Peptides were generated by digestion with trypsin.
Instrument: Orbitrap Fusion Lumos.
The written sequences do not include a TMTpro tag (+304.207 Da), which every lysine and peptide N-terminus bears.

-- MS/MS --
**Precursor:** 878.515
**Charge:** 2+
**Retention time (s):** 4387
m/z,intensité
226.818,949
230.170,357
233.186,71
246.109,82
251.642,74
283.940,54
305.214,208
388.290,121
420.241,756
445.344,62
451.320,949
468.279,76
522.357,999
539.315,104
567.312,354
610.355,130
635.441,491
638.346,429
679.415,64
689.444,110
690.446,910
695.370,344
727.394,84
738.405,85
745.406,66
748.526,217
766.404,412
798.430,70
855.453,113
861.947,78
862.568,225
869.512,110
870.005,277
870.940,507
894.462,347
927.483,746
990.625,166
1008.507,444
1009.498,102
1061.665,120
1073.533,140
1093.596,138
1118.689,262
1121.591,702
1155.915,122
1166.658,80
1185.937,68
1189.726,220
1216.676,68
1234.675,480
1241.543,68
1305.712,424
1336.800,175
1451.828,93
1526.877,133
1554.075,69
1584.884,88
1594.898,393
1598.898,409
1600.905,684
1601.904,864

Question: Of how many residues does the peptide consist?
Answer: It contains 11 residues.

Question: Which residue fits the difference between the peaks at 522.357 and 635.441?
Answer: For a gap of 113.084, the match is leucine or isoleucine (L/I), with residue mass 113.084.

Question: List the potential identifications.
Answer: DFAGAQNLLAK - 99%

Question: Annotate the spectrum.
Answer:
522.357 → y2
451.320 → y1
420.241 → b1
1121.591 → b8
635.441 → y3
1234.675 → b9
1008.507 → b7
638.346 → b3
1305.712 → b10
766.404 → b5
567.312 → b2
894.462 → b6
695.370 → b4
870.005 → parent-NH3 2+
1118.689 → y8
862.568 → y5
1189.726 → y9
748.526 → y4
305.214 → tag ion
1336.800 → y10
990.625 → y6
1093.596 → a8
610.355 → a3
1061.665 → y7
869.512 → parent-H2O 2+
539.315 → a2
738.405 → a5
1216.676 → b9-H2O

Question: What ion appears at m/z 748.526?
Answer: m/z 748.526 = y4; the last 4 residues (LLAK), charge 1+.